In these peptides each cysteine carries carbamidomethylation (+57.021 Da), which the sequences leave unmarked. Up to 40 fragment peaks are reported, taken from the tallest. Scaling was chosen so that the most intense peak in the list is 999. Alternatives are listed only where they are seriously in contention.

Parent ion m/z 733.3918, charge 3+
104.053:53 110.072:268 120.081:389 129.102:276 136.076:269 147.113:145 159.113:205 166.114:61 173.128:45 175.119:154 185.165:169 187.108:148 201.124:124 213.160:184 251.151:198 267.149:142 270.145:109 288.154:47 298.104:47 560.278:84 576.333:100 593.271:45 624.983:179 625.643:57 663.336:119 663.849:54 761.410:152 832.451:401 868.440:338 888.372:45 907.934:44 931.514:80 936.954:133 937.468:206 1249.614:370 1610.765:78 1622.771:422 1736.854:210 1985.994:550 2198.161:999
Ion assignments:
175.119,y(1) +R
166.114,y(2)++ +R
1622.771,y(12)
868.440,y(13)++ +L
936.954,y(14)++ +H
624.983,y(14)+++
1985.994,y(15) +L
213.160,b(2) +IV
931.514,b(8)-NH3
185.165,a(2)
2198.161,parent
110.072,immonium H
136.076,immonium Y
Candidate: IVLHLKEDQQEYLEERR
Match confidence: 90%
PTMs: none; Formula: C96H156N28O31; Monoisotopic mass: 2197.1491 Da; Precursor mass error: +2.0 ppm; Matched intensity: 49%; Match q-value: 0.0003; Organism: Trypanosoma brucei; Precursor neutral mass: 2197.154 Da

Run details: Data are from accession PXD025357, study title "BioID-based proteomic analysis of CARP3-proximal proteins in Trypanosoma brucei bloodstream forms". organism=Trypanosoma brucei. Sample conditions: material: cells; time: bloodstream form. The proteins underwent trypsin digestion. Spectra from Q Exactive. Charge deconvolution was applied to those fragments whose charge was readable.